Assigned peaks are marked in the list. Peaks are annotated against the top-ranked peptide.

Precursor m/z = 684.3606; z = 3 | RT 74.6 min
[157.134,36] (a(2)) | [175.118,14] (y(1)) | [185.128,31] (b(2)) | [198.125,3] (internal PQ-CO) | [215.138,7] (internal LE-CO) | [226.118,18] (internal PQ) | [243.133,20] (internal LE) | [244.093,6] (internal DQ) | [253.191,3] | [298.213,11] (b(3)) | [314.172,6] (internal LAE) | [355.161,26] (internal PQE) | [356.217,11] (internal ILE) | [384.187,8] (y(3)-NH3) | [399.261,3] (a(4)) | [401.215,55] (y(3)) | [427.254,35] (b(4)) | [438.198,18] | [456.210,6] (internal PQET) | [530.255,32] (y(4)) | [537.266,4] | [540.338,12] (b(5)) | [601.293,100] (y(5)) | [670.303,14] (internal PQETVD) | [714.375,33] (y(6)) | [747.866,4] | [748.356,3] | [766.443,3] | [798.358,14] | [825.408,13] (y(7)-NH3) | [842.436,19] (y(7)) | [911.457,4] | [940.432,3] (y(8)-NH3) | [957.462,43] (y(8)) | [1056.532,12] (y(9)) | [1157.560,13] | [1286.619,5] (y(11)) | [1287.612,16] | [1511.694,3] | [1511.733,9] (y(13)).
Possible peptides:
- AILELPQETVDQLAEPER, 0.99
PTMs: none | Calculated mass: 2050.0582 Da | Precursor mass error: +0.8 ppm | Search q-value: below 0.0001 | From protein: RRM domain-containing protein (SMACR_04589, A0A8S9A271) | Species: Sordaria macrospora | Precursor neutral mass: 2050.060 Da

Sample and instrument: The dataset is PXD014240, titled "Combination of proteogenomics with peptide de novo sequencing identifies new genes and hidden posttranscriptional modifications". Source species: Sordaria macrospora. Recorded for this sample: strain: R19027 (wild type); genotype: wild type; genome: PRJNA391581; material: mycelium; time: 7 days; medium: BMM liquid medium; method: trypsin digestion, pH 8. Proteins were subjected to digestion with trypsin.